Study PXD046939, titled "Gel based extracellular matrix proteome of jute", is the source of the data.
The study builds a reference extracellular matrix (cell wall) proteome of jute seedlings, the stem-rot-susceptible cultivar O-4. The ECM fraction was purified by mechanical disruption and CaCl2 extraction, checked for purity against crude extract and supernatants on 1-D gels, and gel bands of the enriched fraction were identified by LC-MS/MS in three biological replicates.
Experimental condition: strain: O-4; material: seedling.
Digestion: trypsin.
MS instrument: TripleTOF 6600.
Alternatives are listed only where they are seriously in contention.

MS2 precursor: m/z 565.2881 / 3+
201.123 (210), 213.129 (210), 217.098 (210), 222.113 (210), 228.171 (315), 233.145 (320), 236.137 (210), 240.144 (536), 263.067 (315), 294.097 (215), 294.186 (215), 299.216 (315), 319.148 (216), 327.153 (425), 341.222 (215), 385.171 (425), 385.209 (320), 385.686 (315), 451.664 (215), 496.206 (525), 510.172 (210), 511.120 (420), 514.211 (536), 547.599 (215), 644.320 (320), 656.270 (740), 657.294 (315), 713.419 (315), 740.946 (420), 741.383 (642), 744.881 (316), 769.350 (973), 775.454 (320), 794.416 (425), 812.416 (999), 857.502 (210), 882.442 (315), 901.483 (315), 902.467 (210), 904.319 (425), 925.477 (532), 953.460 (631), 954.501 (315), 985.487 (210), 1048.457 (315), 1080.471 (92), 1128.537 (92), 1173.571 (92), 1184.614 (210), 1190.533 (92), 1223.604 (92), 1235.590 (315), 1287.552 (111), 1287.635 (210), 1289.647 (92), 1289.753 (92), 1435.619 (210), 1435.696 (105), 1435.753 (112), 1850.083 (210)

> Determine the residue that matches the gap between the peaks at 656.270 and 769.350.
Taking the difference yields 113.080, in agreement with leucine or isoleucine (L/I), residue mass 113.084.

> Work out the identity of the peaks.
294.186 = y2 | 656.270 = y5 | 769.350 = y6 | 385.171 = y6(2+) | 882.442 = y7 | 953.460 = y8 | 228.171 = b2 | 299.216 = b3 | 741.383 = b7 | 812.416 = b8 | 925.477 = b9 | 240.144 = b5-H2O(2+) | 794.416 = b8-H2O | 510.172 = internal C(+57.02)DSF | 514.211 = internal PTDEA

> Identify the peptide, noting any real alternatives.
{"KVAPTDEAIIC(+57.02)DSFK": "99%"}

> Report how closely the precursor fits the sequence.
Since the calculated m/z is 565.2870, the error works out to +1.9 ppm.

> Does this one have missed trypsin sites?
1; cleavage was missed after K1.